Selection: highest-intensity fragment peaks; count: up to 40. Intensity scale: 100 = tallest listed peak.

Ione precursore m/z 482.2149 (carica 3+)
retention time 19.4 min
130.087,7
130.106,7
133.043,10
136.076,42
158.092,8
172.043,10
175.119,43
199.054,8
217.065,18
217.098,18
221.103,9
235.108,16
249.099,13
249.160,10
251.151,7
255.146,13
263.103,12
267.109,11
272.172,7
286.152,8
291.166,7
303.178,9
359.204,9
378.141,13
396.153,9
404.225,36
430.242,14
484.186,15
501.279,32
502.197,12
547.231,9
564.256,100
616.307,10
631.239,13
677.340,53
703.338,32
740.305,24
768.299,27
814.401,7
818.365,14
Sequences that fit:
#1 C[Pyro-carbamidomethyl]TKEEHLC[Carbamidomethyl]TQR (70%)
Marked peaks: 133.043 -> C(cam) immonium | 158.092 -> y1-NH3 | 175.119 -> y1 | 217.065 -> a2 | 249.099 -> int(EH-H2O) | 251.151 -> int(HL) | 267.109 -> int(EH) | 286.152 -> y2-NH3 | 303.178 -> y2 | 378.141 -> int(EEH-H2O) | 396.153 -> int(EEH) | 404.225 -> y3 | 484.186 -> b4-H2O | 502.197 -> b4 | 547.231 -> y4-NH3 | 564.256 -> y4 | 631.239 -> b5 | 677.340 -> y5 | 740.305 -> a6 | 768.299 -> b6 | 814.401 -> y6

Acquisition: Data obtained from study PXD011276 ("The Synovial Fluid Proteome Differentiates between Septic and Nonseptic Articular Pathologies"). Source organism: Equus caballus. Conditions of this sample: material: synovial fluid; health: healthy; collection: post mortem, abattoir; extract: ProteoMiner low-abundance protein enrichment, on-bead tryptic digest. Proteins were proteolysed with trypsin. The measurements were made on Q Exactive.